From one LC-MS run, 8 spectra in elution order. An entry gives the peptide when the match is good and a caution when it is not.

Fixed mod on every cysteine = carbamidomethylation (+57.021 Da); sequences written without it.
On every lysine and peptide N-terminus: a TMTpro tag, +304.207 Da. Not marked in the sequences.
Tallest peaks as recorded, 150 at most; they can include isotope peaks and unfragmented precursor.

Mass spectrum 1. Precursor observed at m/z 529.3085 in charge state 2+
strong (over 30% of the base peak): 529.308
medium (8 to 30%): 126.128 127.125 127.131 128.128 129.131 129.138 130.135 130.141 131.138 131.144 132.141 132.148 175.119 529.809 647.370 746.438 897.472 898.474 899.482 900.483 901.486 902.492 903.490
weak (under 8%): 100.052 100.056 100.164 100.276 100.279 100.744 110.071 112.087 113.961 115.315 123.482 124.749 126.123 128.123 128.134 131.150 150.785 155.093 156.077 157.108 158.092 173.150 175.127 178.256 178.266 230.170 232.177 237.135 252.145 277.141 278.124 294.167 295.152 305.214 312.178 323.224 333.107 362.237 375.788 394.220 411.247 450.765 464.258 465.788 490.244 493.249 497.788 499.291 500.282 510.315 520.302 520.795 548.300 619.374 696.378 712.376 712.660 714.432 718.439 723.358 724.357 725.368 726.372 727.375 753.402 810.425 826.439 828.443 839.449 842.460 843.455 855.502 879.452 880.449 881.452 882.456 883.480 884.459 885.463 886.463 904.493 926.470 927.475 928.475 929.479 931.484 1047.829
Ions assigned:
m/z 175.12: y1+
m/z 312.18: y2+
m/z 411.25: y3+
m/z 510.32: y4+
m/z 696.38: y6+
m/z 362.24: b1+
m/z 548.30: b3+
m/z 647.37: b4+
m/z 746.44: b5+
m/z 157.11: y1-H2O+
m/z 158.09: y1-NH3+
m/z 294.17: y2-H2O+
m/z 295.15: y2-NH3+
m/z 394.22: y3-NH3+
m/z 619.37: a4+
m/z 718.44: a5+
m/z 520.30: prec-H2O++
m/z 520.80: prec-NH3++
m/z 529.31: prec++
m/z 110.07: immonium H
m/z 112.09: immonium R-NH3
m/z 305.21: intact tag
m/z 126.12: reporter ion
m/z 126.13: reporter ion
m/z 127.13: reporter ion
m/z 127.13: reporter ion
m/z 128.12: reporter ion
m/z 128.13: reporter ion
m/z 128.13: reporter ion
m/z 129.13: reporter ion
m/z 129.14: reporter ion
m/z 130.14: reporter ion
m/z 130.14: reporter ion
m/z 131.14: reporter ion
m/z 131.14: reporter ion
m/z 131.15: reporter ion
m/z 132.14: reporter ion
m/z 132.15: reporter ion
m/z 529.81: prec++ iso1
ID: GGEVVHR
Reliability: confident, 99%
Modified residues: only the fixed ones; Formula: C39[13C]7H77N13[15N]2O13; Precursor mass error: +2.2 ppm

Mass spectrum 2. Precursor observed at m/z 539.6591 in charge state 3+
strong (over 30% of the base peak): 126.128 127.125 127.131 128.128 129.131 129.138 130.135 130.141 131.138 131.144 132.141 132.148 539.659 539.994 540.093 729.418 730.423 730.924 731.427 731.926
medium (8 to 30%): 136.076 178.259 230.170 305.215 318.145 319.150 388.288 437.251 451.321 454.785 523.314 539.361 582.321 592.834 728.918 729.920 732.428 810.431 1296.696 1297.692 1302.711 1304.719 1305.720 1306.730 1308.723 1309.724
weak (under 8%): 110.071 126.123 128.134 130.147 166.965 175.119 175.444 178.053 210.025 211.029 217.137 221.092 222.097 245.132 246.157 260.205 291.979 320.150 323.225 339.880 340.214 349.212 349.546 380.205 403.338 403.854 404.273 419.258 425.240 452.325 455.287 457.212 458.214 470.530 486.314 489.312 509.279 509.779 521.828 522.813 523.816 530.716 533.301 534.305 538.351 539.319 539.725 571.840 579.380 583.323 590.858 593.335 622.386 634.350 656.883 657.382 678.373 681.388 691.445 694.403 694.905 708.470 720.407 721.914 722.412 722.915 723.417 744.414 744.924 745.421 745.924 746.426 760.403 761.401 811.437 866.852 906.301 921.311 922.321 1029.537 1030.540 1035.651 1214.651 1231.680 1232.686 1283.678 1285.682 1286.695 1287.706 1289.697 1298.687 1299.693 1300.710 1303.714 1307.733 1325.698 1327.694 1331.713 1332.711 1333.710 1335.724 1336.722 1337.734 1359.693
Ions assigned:
m/z 451.32: y1+
m/z 708.47: y3+
m/z 404.27: y4++
m/z 1035.65: y6+
m/z 419.26: b1+
m/z 582.32: b2+
m/z 681.39: b3+
m/z 810.43: b4+
m/z 691.45: y3-NH3+
m/z 590.86: y7-H2O++
m/z 539.66: prec+++
m/z 136.08: immonium Y
m/z 305.22: intact tag
m/z 126.12: reporter ion
m/z 126.13: reporter ion
m/z 127.13: reporter ion
m/z 127.13: reporter ion
m/z 128.13: reporter ion
m/z 128.13: reporter ion
m/z 129.13: reporter ion
m/z 129.14: reporter ion
m/z 130.14: reporter ion
m/z 130.14: reporter ion
m/z 130.15: reporter ion
m/z 131.14: reporter ion
m/z 131.14: reporter ion
m/z 132.14: reporter ion
m/z 132.15: reporter ion
m/z 452.33: y1+ iso1
m/z 539.99: prec+++ iso1
m/z 583.32: b2+ iso1
m/z 811.44: b4+ iso1
ID: NYVEVTRK
Reliability: probable, 90%
Modified residues: only the fixed ones; Formula: C60[13C]14H123N15[15N]4O20; Precursor mass error: +0.7 ppm

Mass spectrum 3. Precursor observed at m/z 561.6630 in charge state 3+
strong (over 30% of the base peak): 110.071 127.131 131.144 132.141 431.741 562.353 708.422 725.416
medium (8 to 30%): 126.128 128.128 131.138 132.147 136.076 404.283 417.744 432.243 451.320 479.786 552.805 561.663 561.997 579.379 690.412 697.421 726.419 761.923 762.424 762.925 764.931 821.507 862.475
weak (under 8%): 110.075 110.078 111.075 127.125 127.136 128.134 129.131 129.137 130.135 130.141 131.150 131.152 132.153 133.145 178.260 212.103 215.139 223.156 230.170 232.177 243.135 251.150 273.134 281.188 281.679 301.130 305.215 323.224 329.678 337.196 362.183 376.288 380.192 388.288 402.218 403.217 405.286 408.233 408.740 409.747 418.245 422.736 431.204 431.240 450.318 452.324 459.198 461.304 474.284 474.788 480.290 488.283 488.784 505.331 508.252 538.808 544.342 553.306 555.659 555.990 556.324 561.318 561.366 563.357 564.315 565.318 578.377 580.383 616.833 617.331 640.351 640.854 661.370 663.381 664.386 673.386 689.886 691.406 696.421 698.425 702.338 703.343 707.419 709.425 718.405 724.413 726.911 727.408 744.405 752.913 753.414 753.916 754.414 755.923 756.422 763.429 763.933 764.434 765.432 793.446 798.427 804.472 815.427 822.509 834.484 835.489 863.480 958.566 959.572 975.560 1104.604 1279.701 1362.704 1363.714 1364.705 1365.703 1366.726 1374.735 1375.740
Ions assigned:
m/z 451.32: y1+
m/z 579.38: y2+
m/z 708.42: y3+
m/z 821.51: y4+
m/z 958.57: y5+
m/z 479.79: y5++
m/z 1279.70: y8+
m/z 640.35: y8++
m/z 404.28: b1+
m/z 505.33: b2+
m/z 725.42: b4+
m/z 862.48: b5+
m/z 431.74: b5++
m/z 975.56: b6+
m/z 488.28: b6++
m/z 1104.60: b7+
m/z 552.81: b7++
m/z 616.83: b8++
m/z 561.37: y2-H2O+
m/z 281.68: y2-NH3++
m/z 690.41: y3-H2O+
m/z 804.47: y4-NH3+
m/z 544.34: b3-H2O+
m/z 422.74: b5-H2O++
m/z 376.29: a1+
m/z 697.42: a4+
m/z 834.48: a5+
m/z 555.66: prec-H2O+++
m/z 555.99: prec-NH3+++
m/z 561.66: prec+++
m/z 215.14: internal LE-CO
m/z 223.16: internal HL-CO
m/z 243.14: internal LE
m/z 251.15: internal HL
m/z 273.13: internal YH-CO
m/z 301.13: internal YH
m/z 362.18: internal HLE-H2O
m/z 380.19: internal HLE
m/z 459.20: internal TGYH
m/z 508.25: internal HLEQ
m/z 110.07: immonium H
m/z 136.08: immonium Y
m/z 305.22: intact tag
m/z 126.13: reporter ion
m/z 127.13: reporter ion
m/z 127.13: reporter ion
m/z 127.14: reporter ion
m/z 128.13: reporter ion
m/z 128.13: reporter ion
m/z 129.13: reporter ion
m/z 129.14: reporter ion
m/z 130.14: reporter ion
m/z 130.14: reporter ion
m/z 131.14: reporter ion
m/z 131.14: reporter ion
m/z 131.15: reporter ion
m/z 132.14: reporter ion
m/z 132.15: reporter ion
m/z 132.15: reporter ion
m/z 133.15: reporter ion
m/z 111.08: immonium H iso1
m/z 405.29: b1+ iso1
m/z 432.24: b5++ iso1
m/z 452.32: y1+ iso1
m/z 480.29: y5++ iso1
m/z 488.78: b6++ iso1
m/z 553.31: b7++ iso1
m/z 556.32: prec-NH3+++ iso1
m/z 562.00: prec+++ iso1
m/z 580.38: y2+ iso1
m/z 617.33: b8++ iso1
m/z 640.85: y8++ iso1
m/z 698.43: a4+ iso1
m/z 709.43: y3+ iso1
m/z 726.42: b4+ iso1
m/z 822.51: y4+ iso1
m/z 835.49: a5+ iso1
m/z 863.48: b5+ iso1
m/z 959.57: y5+ iso1
ID: VTGYHLEQK
Reliability: confident, 99%
Modified residues: only the fixed ones; Formula: C64[13C]14H125N15[15N]4O21; Precursor mass error: +1.4 ppm

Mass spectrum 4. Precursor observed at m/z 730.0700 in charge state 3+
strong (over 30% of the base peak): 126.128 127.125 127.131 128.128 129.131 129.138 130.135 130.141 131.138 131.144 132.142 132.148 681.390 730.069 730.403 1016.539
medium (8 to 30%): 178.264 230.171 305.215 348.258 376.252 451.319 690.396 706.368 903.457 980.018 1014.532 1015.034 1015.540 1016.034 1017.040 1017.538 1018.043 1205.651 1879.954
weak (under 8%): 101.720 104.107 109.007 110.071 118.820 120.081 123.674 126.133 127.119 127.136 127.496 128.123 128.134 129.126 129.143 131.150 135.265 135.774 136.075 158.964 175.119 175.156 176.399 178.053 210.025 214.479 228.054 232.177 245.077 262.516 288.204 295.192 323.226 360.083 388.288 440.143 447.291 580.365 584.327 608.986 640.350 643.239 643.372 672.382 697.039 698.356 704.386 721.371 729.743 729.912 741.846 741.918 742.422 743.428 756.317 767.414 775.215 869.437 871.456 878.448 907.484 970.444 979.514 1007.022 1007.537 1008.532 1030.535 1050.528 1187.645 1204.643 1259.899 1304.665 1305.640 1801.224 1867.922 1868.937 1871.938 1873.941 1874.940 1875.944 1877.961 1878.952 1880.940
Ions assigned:
m/z 451.32: y1+
m/z 580.37: y2+
m/z 743.43: y3+
m/z 903.46: y4+
m/z 1050.53: y5+
m/z 741.92: y6++
m/z 871.46: y9++
m/z 376.25: b1+
m/z 447.29: b2+
m/z 706.37: b5+
m/z 643.37: b7++
m/z 869.44: b10++
m/z 348.26: a1+
m/z 730.07: prec+++
m/z 120.08: immonium F
m/z 136.08: immonium Y
m/z 305.22: intact tag
m/z 126.13: reporter ion
m/z 126.13: reporter ion
m/z 127.12: reporter ion
m/z 127.13: reporter ion
m/z 127.13: reporter ion
m/z 127.14: reporter ion
m/z 128.12: reporter ion
m/z 128.13: reporter ion
m/z 128.13: reporter ion
m/z 129.13: reporter ion
m/z 129.13: reporter ion
m/z 129.14: reporter ion
m/z 129.14: reporter ion
m/z 130.14: reporter ion
m/z 130.14: reporter ion
m/z 131.14: reporter ion
m/z 131.14: reporter ion
m/z 131.15: reporter ion
m/z 132.14: reporter ion
m/z 132.15: reporter ion
m/z 730.40: prec+++ iso1
m/z 742.42: y6++ iso1
ID: AAGSDKFCYEK
Reliability: confident, 99%
Modified residues: only the fixed ones; Formula: C79[13C]21H157N17[15N]6O28S; Precursor mass error: +3.0 ppm

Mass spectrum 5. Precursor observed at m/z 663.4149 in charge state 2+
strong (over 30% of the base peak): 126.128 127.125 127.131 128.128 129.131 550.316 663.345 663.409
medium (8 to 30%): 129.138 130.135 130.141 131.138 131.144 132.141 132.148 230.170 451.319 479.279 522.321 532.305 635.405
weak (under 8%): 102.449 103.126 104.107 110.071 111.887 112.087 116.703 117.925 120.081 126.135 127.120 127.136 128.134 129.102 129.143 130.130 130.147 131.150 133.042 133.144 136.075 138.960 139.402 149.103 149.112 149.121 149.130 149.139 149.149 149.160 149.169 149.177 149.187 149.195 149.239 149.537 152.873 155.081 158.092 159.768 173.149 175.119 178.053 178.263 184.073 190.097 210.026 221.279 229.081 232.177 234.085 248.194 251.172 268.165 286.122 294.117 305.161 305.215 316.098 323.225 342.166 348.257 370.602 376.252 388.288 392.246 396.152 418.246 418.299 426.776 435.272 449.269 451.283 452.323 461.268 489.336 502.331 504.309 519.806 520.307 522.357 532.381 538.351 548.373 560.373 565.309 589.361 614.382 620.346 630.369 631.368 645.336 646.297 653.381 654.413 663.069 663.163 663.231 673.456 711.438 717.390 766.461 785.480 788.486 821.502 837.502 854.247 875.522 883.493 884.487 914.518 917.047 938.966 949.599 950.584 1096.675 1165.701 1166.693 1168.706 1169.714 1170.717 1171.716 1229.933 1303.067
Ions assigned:
m/z 451.32: y1+
m/z 538.35: y2+
m/z 653.38: y3+
m/z 766.46: y4+
m/z 837.50: y5+
m/z 950.58: y6+
m/z 376.25: b1+
m/z 489.34: b2+
m/z 560.37: b3+
m/z 673.46: b4+
m/z 788.49: b5+
m/z 875.52: b6+
m/z 348.26: a1+
m/z 532.38: a3+
m/z 654.41: prec-H2O++
m/z 305.22: intact tag
m/z 126.13: reporter ion
m/z 126.14: reporter ion
m/z 127.12: reporter ion
m/z 127.13: reporter ion
m/z 127.13: reporter ion
m/z 127.14: reporter ion
m/z 128.13: reporter ion
m/z 128.13: reporter ion
m/z 129.13: reporter ion
m/z 129.14: reporter ion
m/z 129.14: reporter ion
m/z 130.13: reporter ion
m/z 130.14: reporter ion
m/z 130.14: reporter ion
m/z 130.15: reporter ion
m/z 131.14: reporter ion
m/z 131.14: reporter ion
m/z 131.15: reporter ion
m/z 132.14: reporter ion
m/z 132.15: reporter ion
m/z 133.14: reporter ion
m/z 452.32: y1+ iso1
ID: AIAIDSK
Reliability: likely, 80%
Alternative assignments: ALALDSK, unlikely, 10%

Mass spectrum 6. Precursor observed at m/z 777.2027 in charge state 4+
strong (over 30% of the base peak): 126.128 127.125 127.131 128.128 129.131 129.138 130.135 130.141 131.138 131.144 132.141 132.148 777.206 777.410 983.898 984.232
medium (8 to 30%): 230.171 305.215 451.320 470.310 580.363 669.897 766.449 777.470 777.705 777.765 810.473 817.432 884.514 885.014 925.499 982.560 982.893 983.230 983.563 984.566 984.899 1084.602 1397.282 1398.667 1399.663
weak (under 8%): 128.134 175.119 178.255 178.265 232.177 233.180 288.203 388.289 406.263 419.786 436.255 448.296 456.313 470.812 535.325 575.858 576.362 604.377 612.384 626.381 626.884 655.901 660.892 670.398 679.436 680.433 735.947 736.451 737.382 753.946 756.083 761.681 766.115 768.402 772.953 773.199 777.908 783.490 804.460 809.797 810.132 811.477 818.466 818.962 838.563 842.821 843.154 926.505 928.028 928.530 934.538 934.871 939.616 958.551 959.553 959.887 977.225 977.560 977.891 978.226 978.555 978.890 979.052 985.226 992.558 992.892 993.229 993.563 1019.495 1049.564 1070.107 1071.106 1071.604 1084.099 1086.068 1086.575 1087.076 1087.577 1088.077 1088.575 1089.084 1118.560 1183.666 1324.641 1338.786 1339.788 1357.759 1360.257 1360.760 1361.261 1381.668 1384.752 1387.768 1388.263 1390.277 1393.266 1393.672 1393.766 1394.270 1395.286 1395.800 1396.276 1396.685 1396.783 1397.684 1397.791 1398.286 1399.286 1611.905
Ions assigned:
m/z 451.32: y1+
m/z 580.36: y2+
m/z 679.44: y3+
m/z 810.47: y4+
m/z 925.50: y5+
m/z 735.95: y7++
m/z 884.51: y10++
m/z 928.03: y11++
m/z 1084.10: y14++
m/z 406.26: b1+
m/z 838.56: b2+
m/z 419.79: b2++
m/z 939.62: b3+
m/z 470.31: b3++
m/z 575.86: b5++
m/z 626.38: b6++
m/z 1338.79: b7+
m/z 669.90: b7++
m/z 753.95: b9++
m/z 818.47: b10++
m/z 766.12: b13+++
m/z 809.80: b14+++
m/z 842.82: b15+++
m/z 660.89: b7-H2O++
m/z 772.95: prec-NH3++++
m/z 777.21: prec++++
m/z 958.55: internal PAELKD
m/z 305.22: intact tag
m/z 126.13: reporter ion
m/z 127.13: reporter ion
m/z 127.13: reporter ion
m/z 128.13: reporter ion
m/z 128.13: reporter ion
m/z 129.13: reporter ion
m/z 129.14: reporter ion
m/z 130.14: reporter ion
m/z 130.14: reporter ion
m/z 131.14: reporter ion
m/z 131.14: reporter ion
m/z 132.14: reporter ion
m/z 132.15: reporter ion
m/z 470.81: b3++ iso1
m/z 576.36: b5++ iso1
m/z 626.88: b6++ iso1
m/z 670.40: b7++ iso1
m/z 680.43: y3+ iso1
m/z 736.45: y7++ iso1
m/z 766.45: b13+++ iso1
m/z 773.20: prec-NH3++++ iso1
m/z 810.13: b14+++ iso1
m/z 811.48: y4+ iso1
m/z 818.96: b10++ iso1
m/z 843.15: b15+++ iso1
m/z 885.01: y10++ iso1
m/z 926.51: y5+ iso1
m/z 928.53: y11++ iso1
m/z 1084.60: y14++ iso1
m/z 1339.79: b7+ iso1
ID: TKTPNTSPAELKDMVEK
Reliability: confident, 99%
Modified residues: only the fixed ones; Formula: C112[13C]28H237N25[15N]8O41S; Precursor mass error: -2.6 ppm

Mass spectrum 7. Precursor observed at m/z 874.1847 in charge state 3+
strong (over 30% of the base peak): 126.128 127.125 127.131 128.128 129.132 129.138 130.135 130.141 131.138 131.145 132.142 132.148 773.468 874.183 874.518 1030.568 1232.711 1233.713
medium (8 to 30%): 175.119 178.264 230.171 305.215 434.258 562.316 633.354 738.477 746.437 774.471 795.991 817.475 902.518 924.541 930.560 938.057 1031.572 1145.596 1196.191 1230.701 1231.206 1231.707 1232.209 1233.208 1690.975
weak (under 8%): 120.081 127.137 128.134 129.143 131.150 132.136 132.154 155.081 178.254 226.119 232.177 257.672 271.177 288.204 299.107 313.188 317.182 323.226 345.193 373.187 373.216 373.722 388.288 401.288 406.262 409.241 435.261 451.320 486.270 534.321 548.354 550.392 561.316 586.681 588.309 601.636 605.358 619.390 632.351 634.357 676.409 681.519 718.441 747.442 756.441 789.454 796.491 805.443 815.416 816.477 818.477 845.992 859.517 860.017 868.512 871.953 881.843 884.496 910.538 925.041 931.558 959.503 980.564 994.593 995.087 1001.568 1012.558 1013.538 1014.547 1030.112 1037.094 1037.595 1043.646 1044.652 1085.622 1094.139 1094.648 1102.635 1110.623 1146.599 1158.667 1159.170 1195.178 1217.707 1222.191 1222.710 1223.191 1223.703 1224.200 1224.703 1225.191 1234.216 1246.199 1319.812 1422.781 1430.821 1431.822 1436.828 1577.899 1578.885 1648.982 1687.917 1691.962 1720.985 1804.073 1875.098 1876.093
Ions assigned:
m/z 175.12: y1+
m/z 288.20: y2+
m/z 401.29: y3+
m/z 548.35: y4+
m/z 619.39: y5+
m/z 676.41: y6+
m/z 773.47: y7+
m/z 902.52: y8+
m/z 1030.57: y9+
m/z 1145.60: y10+
m/z 1577.90: y11+
m/z 789.45: y11++
m/z 1690.98: y12+
m/z 845.99: y12++
m/z 1804.07: y13+
m/z 1875.10: y14+
m/z 938.06: y14++
m/z 994.59: y15++
m/z 1030.11: y16++
m/z 1094.14: y17++
m/z 434.26: b1+
m/z 562.32: b2+
m/z 633.35: b3+
m/z 746.44: b4+
m/z 817.48: b5+
m/z 930.56: b6+
m/z 1043.65: b7+
m/z 738.48: b8++
m/z 795.99: b9++
m/z 860.02: b10++
m/z 924.54: b11++
m/z 1001.57: b13++
m/z 1037.09: b14++
m/z 1110.62: b15++
m/z 1223.70: b17++
m/z 271.18: y2-NH3+
m/z 756.44: y7-NH3+
m/z 884.50: y8-H2O+
m/z 1012.56: y9-H2O+
m/z 1013.54: y9-NH3+
m/z 1085.62: y17-NH3++
m/z 1158.67: b16-NH3++
m/z 406.26: a1+
m/z 534.32: a2+
m/z 605.36: a3+
m/z 718.44: a4+
m/z 868.51: prec-NH3+++
m/z 874.18: prec+++
m/z 155.08: internal PG
m/z 226.12: internal PGA
m/z 313.19: internal QAI
m/z 373.19: internal PGAF
m/z 486.27: internal PGAFI
m/z 805.44: internal KDQE
m/z 120.08: immonium F
m/z 305.22: intact tag
m/z 126.13: reporter ion
m/z 127.13: reporter ion
m/z 127.13: reporter ion
m/z 127.14: reporter ion
m/z 128.13: reporter ion
m/z 128.13: reporter ion
m/z 129.13: reporter ion
m/z 129.14: reporter ion
m/z 129.14: reporter ion
m/z 130.14: reporter ion
m/z 130.14: reporter ion
m/z 131.14: reporter ion
m/z 131.15: reporter ion
m/z 131.15: reporter ion
m/z 132.14: reporter ion
m/z 132.14: reporter ion
m/z 132.15: reporter ion
m/z 132.15: reporter ion
m/z 435.26: b1+ iso1
m/z 634.36: b3+ iso1
m/z 747.44: b4+ iso1
m/z 774.47: y7+ iso1
m/z 796.49: b9++ iso1
m/z 818.48: b5+ iso1
m/z 874.52: prec+++ iso1
m/z 925.04: b11++ iso1
m/z 931.56: b6+ iso1
m/z 995.09: y15++ iso1
m/z 1014.55: y9-NH3+ iso1
m/z 1031.57: y9+ iso1
m/z 1037.60: b14++ iso1
m/z 1044.65: b7+ iso1
m/z 1094.65: y17++ iso1
m/z 1146.60: y10+ iso1
m/z 1159.17: b16-NH3++ iso1
m/z 1224.20: b17++ iso1
m/z 1224.70: b17++ iso2
m/z 1876.09: y14+ iso1
ID: EQAIALLKDQEPGAFIIR
Reliability: confident, 99%
Modified residues: only the fixed ones; Formula: C107[13C]14H200N26[15N]4O33; Precursor mass error: +3.0 ppm

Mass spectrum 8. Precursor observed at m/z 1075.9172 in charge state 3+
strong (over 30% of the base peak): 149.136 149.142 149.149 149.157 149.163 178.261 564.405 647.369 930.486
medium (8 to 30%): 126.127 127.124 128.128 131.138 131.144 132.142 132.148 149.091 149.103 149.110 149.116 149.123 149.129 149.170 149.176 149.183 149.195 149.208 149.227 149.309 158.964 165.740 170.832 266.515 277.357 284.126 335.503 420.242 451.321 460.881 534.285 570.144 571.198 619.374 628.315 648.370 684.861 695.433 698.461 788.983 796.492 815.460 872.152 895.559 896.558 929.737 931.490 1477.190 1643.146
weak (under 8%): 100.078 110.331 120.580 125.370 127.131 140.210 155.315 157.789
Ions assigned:
m/z 451.32: y1+
m/z 564.41: y2+
m/z 796.49: y4+
m/z 895.56: y5+
m/z 420.24: b1+
m/z 534.29: b3+
m/z 647.37: b4+
m/z 815.46: b6+
m/z 930.49: b7+
m/z 619.37: a4+
m/z 284.13: internal PAD
m/z 126.13: reporter ion
m/z 127.12: reporter ion
m/z 127.13: reporter ion
m/z 128.13: reporter ion
m/z 131.14: reporter ion
m/z 131.14: reporter ion
m/z 132.14: reporter ion
m/z 132.15: reporter ion
m/z 648.37: b4+ iso1
m/z 896.56: y5+ iso1
m/z 931.49: b7+ iso1
ID: DGGIPADPNNIFLSTGASDAIVTMLK
Reliability: probable, 90%
Modified residues: only the fixed ones; Formula: C130[13C]14H235N31[15N]4O45S; Precursor mass error: +1.5 ppm

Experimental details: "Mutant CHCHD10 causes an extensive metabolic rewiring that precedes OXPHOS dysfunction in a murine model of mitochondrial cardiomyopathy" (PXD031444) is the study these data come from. Organism(s): Mus musculus. The protein sample was treated with trypsin for digestion. Measured on Orbitrap Fusion Lumos (HCD).